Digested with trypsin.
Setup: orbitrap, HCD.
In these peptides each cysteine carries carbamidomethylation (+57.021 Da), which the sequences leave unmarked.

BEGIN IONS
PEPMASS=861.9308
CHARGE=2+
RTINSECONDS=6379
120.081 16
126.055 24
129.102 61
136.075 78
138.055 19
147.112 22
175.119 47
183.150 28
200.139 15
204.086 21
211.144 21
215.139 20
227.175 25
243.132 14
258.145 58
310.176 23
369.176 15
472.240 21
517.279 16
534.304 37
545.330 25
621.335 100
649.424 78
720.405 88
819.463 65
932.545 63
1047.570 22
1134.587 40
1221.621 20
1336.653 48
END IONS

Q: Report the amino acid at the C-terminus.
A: It is arginine (R).

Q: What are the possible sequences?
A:
  SGLEDSSDLVVSPYVR: 99%

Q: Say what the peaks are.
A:
| m/z | ion |
|---|---|
| 175.119 | y1 |
| 534.304 | y4 |
| 621.335 | y5 |
| 720.405 | y6 |
| 819.463 | y7 |
| 932.545 | y8 |
| 1047.570 | y9 |
| 258.145 | b3 |
| 517.279 | y4-NH3 |
| 369.176 | b4-H2O |
| 215.139 | int(LE-CO) |
| 243.132 | int(LE) |
| 136.075 | immonium Y |

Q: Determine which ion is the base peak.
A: The ion y5 accounts for m/z 621.335: the last 5 residues (SPYVR), charge 1+.

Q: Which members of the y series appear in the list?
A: y1, y4, y5, y6, y7, y8 and y9.